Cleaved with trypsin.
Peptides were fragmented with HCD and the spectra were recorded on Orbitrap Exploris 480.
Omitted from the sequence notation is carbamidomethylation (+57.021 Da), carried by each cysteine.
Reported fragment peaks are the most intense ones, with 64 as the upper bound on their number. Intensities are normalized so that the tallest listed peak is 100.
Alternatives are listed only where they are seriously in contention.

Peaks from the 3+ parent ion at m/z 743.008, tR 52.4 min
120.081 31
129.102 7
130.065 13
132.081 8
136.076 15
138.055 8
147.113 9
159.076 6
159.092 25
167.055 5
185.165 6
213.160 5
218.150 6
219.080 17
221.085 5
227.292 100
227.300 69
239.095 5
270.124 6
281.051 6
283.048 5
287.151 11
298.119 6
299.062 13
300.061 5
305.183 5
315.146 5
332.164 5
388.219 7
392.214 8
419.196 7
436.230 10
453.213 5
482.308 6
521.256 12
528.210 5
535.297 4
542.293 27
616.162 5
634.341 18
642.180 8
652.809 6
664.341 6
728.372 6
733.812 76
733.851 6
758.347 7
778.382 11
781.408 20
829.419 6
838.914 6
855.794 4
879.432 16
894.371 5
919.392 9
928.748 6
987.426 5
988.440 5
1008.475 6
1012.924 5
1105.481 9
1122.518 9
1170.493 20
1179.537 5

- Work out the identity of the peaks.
  * 436.230 = y3
* 535.297 = y4
* 664.341 = y5
* 778.382 = y6
* 879.432 = y7
* 1008.475 = y8
* 1122.518 = y9
* 219.080 = b2
* 332.164 = b3
* 419.196 = b4
* 758.347 = b8
* 120.081 = imm. F

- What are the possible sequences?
  AM[+15.9949]LSGPGQFAENETNEVNFR
Match confidence: confident, 99%

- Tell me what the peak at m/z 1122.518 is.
  At m/z 1122.518: y9, corresponding to the last 9 residues (NETNEVNFR), charge 1+.

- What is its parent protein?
  Elongin-C (ELOC, Q15369), residues 44 to 63.

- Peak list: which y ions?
  y3, y4, y5, y6, y7, y8 and y9.

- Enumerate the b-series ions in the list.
  b2, b3, b4 and b8.